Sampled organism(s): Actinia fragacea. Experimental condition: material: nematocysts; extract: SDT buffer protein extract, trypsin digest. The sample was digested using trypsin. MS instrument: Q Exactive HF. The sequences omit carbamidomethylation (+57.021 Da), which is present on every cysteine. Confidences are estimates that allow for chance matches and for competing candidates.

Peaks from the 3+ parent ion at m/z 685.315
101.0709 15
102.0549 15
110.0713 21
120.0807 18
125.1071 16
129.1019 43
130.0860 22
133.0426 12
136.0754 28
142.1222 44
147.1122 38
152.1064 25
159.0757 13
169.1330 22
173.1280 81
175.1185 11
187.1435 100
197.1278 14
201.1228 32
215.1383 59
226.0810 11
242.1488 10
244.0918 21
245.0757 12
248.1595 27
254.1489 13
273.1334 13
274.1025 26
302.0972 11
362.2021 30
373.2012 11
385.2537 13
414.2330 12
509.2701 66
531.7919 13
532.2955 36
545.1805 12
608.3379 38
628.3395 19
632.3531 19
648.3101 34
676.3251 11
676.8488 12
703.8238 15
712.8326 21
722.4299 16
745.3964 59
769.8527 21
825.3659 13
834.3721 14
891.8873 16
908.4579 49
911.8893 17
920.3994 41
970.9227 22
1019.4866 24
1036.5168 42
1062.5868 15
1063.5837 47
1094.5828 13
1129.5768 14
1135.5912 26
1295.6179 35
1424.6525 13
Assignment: LTGDENECVQYHVFNTK (prob. 99%)
Mods: only the fixed ones | Monoisotopic mass: 2052.9211 Da | Bond coverage: 16 of 16 | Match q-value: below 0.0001 | From protein: Uncharacterized protein LOC116308740 (LOC116308740, A0A6P8JFH8) | Neutral mass: 2052.923 Da | Residues the ladder does not order: none
Fragment matches:
101.0709 15 immonium Q
102.0549 15 immonium E
110.0713 21 immonium H
120.0807 18 immonium F
125.1071 16 ?
129.1019 43 y1-H2O
130.0860 22 y1-NH3
133.0426 12 immonium C(cam)
136.0754 28 immonium Y
142.1222 44 ?
147.1122 38 y1
152.1064 25 ?
159.0757 13 int TG
169.1330 22 ?
173.1280 81 ?
175.1185 11 ?
187.1435 100 a2
197.1278 14 b2-H2O
201.1228 32 ?
215.1383 59 b2
226.0810 11 int EN-H2O
242.1488 10 ?
244.0918 21 int EN
245.0757 12 int DE
248.1595 27 y2
254.1489 13 b3-H2O
273.1334 13 ?
274.1025 26 int TGD
302.0972 11 int GDE
362.2021 30 y3
373.2012 11 y6(2+)
385.2537 13 ?
414.2330 12 ?
509.2701 66 y4
531.7919 13 ?
532.2955 36 ?
545.1805 12 ?
608.3379 38 y5
628.3395 19 ?
632.3531 19 ?
648.3101 34 y10(2+)
676.3251 11 ?
676.8488 12 ?
703.8238 15 y11-H2O(2+)
712.8326 21 y11(2+)
722.4299 16 ?
745.3964 59 y6
769.8527 21 y12(2+)
825.3659 13 y13-H2O(2+)
834.3721 14 y13(2+)
891.8873 16 y14(2+)
908.4579 49 y7
911.8893 17 y15-NH3(2+)
920.3994 41 y15(2+)
970.9227 22 y16(2+)
1019.4866 24 y8-NH3
1036.5168 42 y8
1062.5868 15 ?
1063.5837 47 ?
1094.5828 13 ?
1129.5768 14 ?
1135.5912 26 y9
1295.6179 35 y10
1424.6525 13 y11